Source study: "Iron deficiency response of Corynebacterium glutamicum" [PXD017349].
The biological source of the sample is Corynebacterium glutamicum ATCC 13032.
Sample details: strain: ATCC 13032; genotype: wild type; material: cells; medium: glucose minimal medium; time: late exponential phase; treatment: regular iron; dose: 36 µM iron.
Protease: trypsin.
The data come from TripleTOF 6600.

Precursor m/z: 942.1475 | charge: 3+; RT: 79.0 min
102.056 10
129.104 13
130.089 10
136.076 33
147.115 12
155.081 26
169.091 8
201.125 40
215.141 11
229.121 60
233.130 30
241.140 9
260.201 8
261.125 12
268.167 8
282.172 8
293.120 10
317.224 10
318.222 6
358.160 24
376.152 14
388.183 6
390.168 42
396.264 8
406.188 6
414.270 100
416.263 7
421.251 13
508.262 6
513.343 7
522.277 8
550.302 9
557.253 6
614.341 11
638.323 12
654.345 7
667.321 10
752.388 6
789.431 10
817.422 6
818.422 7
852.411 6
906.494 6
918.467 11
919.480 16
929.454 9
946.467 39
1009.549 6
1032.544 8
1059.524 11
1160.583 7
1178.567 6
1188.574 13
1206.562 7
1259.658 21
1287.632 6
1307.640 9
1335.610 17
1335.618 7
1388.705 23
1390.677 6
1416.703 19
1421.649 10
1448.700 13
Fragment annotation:
ion	m/z
imm E	102.056
y1-18	129.104
y1-17	130.089
imm Y	136.076
y1	147.115
a2	201.125
b2	229.121
y2	260.201
internal-PGL	268.167
y3	317.224
b3	358.160
internal-YEP	390.168
y4-18	396.264
y4	414.270
y5	513.343
y8	906.494
a12	1388.705
b12	1416.703
Peptide: VEELPALRESYEPYELYETVPGLK
Confidence in the match: 90%
PTMs: none
Precursor mass error: -0.4 ppm
Explained intensity: 47%
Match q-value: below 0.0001
Species: Corynebacterium glutamicum
Order not shown by the fragments: V1-E2, L4-E12, P13-L16, Y17-T19